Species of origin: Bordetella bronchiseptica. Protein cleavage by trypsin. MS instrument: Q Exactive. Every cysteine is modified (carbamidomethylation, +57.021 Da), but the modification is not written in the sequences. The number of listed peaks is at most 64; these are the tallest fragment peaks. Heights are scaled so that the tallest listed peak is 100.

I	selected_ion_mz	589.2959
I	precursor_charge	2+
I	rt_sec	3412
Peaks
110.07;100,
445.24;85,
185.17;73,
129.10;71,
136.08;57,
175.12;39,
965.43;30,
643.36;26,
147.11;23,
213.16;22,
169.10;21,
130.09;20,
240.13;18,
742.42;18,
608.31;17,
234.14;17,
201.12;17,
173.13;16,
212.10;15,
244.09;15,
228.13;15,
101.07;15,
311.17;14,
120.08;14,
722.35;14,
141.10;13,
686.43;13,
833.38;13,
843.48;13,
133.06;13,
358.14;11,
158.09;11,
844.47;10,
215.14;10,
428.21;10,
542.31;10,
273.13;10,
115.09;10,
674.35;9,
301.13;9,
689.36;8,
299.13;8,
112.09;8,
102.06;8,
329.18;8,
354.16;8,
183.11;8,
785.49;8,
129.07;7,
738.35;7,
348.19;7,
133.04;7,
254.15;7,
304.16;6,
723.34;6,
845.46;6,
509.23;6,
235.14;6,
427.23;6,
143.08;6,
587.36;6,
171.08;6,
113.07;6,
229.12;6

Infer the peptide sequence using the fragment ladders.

In neutral form, the 2+ precursor at m/z 589.2959 has a mass of 1176.577 Da.

y ions: C-terminus first, starting mass water plus a proton (19.018):
y1 147.11: +128.09 = K
y2 234.14: +87.03 = S
y3 348.19: +114.05 = N
y4 445.24: +97.05 = P
y5 608.31: +163.07 = Y
y6 722.35: +114.04 = N
y8 965.43: +243.08 = a gap, perhaps D + Q, or E + N
From the end of the y ladder to the whole peptide (MH+): 212.15 = a gap, perhaps L/I + V

Partial sequence: <212.15><243.08>NYPNSK.

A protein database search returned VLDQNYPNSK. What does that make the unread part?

The gap of 212.15 is VL, calculated 212.152.
The gap of 243.08 is DQ, calculated 243.086.
The peptide's calculated mass is 1176.578 Da.

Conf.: very high
Peaks accounted for: 445.24: y4+, 185.17: a2+, 129.10: y1-H2O+, 136.08: Imm-Y, 965.43: y8+, 147.11: y1+, 213.16: b2+, 130.09: y1-NH3+, 608.31: y5+, 234.14: y2+, 101.07: Imm-Q, 722.35: y6+, 833.38: y7-NH3+, 358.14: internal DQN, 428.21: y4-NH3+, 299.13: internal PNS, 348.19: y3+, 427.23: y4-H2O+